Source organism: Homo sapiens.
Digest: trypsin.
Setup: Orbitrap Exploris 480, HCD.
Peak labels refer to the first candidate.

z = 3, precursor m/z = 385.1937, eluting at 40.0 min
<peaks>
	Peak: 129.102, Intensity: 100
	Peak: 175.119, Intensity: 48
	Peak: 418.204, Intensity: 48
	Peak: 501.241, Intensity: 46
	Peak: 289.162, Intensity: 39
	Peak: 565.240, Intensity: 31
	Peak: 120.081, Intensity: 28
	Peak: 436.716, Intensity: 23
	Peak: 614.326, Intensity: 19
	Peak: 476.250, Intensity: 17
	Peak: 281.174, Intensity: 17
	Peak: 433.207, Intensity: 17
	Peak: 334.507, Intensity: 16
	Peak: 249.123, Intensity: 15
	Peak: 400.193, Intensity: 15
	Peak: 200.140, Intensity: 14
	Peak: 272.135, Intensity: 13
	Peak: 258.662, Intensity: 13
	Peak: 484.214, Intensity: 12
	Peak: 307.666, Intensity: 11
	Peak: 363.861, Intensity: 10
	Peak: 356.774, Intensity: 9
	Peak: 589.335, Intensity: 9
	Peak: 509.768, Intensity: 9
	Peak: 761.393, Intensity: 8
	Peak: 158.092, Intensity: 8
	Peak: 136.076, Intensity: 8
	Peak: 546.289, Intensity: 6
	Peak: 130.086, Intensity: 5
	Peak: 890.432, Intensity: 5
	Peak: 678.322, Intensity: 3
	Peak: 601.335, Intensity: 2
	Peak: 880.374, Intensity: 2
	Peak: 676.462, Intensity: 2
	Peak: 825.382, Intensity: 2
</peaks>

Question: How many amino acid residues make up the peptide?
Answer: Length: 9 residues.

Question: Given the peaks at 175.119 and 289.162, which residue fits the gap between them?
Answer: Peak-to-peak difference 114.043; matches asparagine (N), residue mass 114.043.

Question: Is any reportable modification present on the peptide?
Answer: Yes, specifically oxidation on M6.

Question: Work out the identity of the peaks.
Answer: 175.12 y1, 289.16 y2, 418.20 y3, 565.24 y4, 678.32 y5, 200.14 b2, 476.25 b4, 589.34 b5, 433.21 b7^2, 158.09 y1-NH3, 272.14 y2-NH3, 400.19 y3-H2O, 501.24 y4-CH4SO, 614.33 y5-CH4SO, 761.39 y6-CH4SO, 890.43 y7-CH4SO, 363.86 prec-CH4SO^3, 120.08 imm. F

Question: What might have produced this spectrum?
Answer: AKEFLM[+15.9949]ENR (0.98)

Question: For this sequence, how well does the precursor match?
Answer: Expected m/z 385.1939; deviation -0.4 ppm.